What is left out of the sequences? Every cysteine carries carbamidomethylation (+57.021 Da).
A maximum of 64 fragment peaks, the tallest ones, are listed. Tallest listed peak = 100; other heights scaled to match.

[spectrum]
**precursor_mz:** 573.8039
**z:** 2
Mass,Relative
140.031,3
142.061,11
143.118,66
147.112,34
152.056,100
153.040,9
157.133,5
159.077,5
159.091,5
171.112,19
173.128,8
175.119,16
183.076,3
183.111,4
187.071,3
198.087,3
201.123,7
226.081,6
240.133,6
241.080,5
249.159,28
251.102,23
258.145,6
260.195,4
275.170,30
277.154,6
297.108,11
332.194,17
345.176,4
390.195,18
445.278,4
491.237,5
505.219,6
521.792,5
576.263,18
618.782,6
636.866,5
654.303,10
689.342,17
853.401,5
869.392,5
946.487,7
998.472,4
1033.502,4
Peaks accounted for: y1 +K (147.112), y3 +AG (275.170), y4 +N[Deamidated] (390.195), y5 +D (505.219), y6 +A (576.263), y7 +I (689.342), y10 +SGL (946.487), y11 +S (1033.502), b2 +LS (201.123), b4 +SG (345.176), y3-17 (258.145), b2-18 (183.111), a2 (173.128)
Peptide matches:
1. LSSGLIADN[Deamidated]AGK: 98%
Chemical formula: C48H83N13O19 | Theoretical neutral mass: 1145.5928 Da | Precursor error: +0.4 ppm | Explained intensity: 29% | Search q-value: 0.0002 | Taxon: Caenorhabditis elegans | Observed mass: 1145.593 Da | Order not shown by the fragments: S3-G4, A10-G11

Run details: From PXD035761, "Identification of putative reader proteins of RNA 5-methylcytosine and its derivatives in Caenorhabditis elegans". The sample is from Caenorhabditis elegans. Digestion: trypsin. The spectra were recorded on Q Exactive. The peak lists were processed by MaxQuant, which moves fragments of known charge to their 1+ m/z.